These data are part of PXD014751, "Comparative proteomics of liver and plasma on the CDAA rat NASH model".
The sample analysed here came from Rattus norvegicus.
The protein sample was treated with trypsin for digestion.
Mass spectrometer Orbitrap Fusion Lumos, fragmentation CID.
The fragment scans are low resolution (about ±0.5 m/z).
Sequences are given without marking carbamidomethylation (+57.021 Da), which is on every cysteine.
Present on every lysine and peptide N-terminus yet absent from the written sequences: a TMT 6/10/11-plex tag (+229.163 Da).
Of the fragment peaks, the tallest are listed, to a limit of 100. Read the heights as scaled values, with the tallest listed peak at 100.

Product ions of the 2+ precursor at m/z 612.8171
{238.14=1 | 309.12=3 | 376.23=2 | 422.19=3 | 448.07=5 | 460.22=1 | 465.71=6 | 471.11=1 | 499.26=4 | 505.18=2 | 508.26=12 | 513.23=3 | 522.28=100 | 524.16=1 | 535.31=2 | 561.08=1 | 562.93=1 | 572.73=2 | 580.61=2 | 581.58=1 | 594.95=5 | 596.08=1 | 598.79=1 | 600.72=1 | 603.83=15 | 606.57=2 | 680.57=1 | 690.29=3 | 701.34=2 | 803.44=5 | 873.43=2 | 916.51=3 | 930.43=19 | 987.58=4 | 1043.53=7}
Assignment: LQTEGDGIY (confident, 99%)
Mods: only the fixed ones
Share of listed intensity explained: 20%
Bond coverage: 4 of 8
Protein: Haptoglobin (Hp, P06866)
Residues: 58-66
Species: Rattus norvegicus
Neutral mass: 1223.620 Da
Assignments: b7 930.43, precursor-H2O 2+ 603.83, b8 1043.53, b4 701.34, b6 873.43